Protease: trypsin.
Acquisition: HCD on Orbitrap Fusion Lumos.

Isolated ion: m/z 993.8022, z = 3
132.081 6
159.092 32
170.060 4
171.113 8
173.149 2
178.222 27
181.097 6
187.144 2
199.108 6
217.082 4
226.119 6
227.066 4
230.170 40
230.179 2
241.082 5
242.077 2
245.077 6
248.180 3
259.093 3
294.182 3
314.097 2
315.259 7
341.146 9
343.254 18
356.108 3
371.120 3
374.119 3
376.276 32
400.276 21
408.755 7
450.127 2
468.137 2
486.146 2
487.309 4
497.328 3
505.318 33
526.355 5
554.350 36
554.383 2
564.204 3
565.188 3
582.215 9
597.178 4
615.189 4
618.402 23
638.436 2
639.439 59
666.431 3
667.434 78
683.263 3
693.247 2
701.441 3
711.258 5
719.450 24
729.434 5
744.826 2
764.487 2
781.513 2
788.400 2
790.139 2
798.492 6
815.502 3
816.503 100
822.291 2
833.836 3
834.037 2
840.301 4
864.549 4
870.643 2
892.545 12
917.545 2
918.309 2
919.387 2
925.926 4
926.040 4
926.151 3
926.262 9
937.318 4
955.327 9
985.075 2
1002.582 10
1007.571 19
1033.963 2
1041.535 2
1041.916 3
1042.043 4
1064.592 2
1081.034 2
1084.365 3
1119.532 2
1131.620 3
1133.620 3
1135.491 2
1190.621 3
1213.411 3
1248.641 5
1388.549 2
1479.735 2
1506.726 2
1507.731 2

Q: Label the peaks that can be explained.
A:
376.276  y1
505.318  y2
618.402  y3
719.450  y4
816.503  y5
408.755  y5++
1002.582  y6
1131.620  y7
343.254  b1
400.276  b2
497.328  b3
554.350  b4
667.434  b5
764.487  b6
892.545  b7
1007.571  b8
1064.592  b9
487.309  y2-H2O
701.441  y4-H2O
798.492  y5-H2O
1133.620  b10-H3PO4
1248.641  b11-H3PO4
1506.726  b13-H3PO4
315.259  a1
526.355  a4
639.439  a5
864.549  a7
171.113  internal-GL
181.097  internal-PT-H2O
199.108  internal-PT
217.082  internal-DE-CO
226.119  internal-PQ
227.066  internal-DE-H2O
241.082  internal-EE-H2O
245.077  internal-DE
259.093  internal-EE
341.146  internal-PQD
356.108  internal-DEE-H2O
374.119  internal-DEE
159.092  immonium W
230.170  whole tag
1507.731  b13-H3PO4 iso1

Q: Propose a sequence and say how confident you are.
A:
* [TMT6plex]-LGPGLPQDGS[Phospho]DEEDEEWPTLEK[TMT6plex] (0.99)

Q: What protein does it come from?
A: Bystin (Bysl, O54825), residues 88 to 109.

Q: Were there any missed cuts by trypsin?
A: The peptide contains none.

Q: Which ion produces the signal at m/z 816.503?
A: mz=816.503; ion=y5; description=the last 5 residues (PTLEK), charge 1+